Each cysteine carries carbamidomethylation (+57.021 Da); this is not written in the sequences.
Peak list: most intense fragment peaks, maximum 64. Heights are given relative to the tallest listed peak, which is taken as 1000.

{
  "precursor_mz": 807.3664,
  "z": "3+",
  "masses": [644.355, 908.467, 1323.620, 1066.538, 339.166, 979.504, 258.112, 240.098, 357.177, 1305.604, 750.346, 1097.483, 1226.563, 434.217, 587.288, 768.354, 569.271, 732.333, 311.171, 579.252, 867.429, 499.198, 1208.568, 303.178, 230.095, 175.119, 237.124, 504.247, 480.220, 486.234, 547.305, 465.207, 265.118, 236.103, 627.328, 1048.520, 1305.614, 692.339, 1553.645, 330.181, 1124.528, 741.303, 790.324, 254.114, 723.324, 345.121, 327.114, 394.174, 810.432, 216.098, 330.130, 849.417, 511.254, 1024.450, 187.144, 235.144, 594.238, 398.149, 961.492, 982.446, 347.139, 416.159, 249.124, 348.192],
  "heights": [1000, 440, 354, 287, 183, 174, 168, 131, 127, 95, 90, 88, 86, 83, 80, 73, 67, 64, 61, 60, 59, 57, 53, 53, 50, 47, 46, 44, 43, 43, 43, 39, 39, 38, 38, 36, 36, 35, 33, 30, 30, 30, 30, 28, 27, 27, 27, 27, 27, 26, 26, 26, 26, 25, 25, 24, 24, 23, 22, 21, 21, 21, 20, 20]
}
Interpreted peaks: 175.12 (y1), 237.12 (int(TY-CO)), 240.10 (b2-H2O), 249.12 (int(FT)), 258.11 (b2), 265.12 (int(TY)), 303.18 (y2), 327.11 (int(PCS-H2O)), 330.13 (int(VDD)), 330.18 (int(VFT-H2O)), 339.17 (b3-H2O), 345.12 (int(PCS)), 348.19 (int(VFT)), 357.18 (b3), 416.16 (int(PCSA)), 434.22 (y3), 486.23 (b4-H2O), 504.25 (b4), 511.25 (int(VFTY)), 547.31 (y4), 587.29 (b5-H2O), 627.33 (y5-NH3), 644.36 (y5), 750.35 (b6-H2O), 768.35 (b6), 849.42 (b7-H2O), 867.43 (b7), 908.47 (y7), 961.49 (y8-H2O), 979.50 (y8), 982.45 (b8), 1048.52 (y9-H2O), 1066.54 (y9), 1097.48 (b9), 1208.57 (y10-H2O), 1226.56 (y10), 1305.60 (y11-H2O), 1323.62 (y11)
Proposed peptides:
1. EQVFTYVDDPCSATYPLMQR	near certain, 99%
Molecular formula: C106H158N26O35S2
Monoisotopic mass: 2419.0824 Da
Error: -2.1 ppm
Bond coverage: 16 of 19
Measured neutral mass: 2419.077 Da
Order not shown by the fragments: E1-Q2, T5-Y6, T14-Y15

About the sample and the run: This sample is of Arabidopsis thaliana origin. Experimental condition: strain: Col-0; material: root; treatment: biotin 150 µM, 1 h; extract: streptavidin pull-down of biotinylated proteins. The proteins had been digested by trypsin. MS used: Q Exactive HF. Charge deconvolution was applied to those fragments whose charge was readable.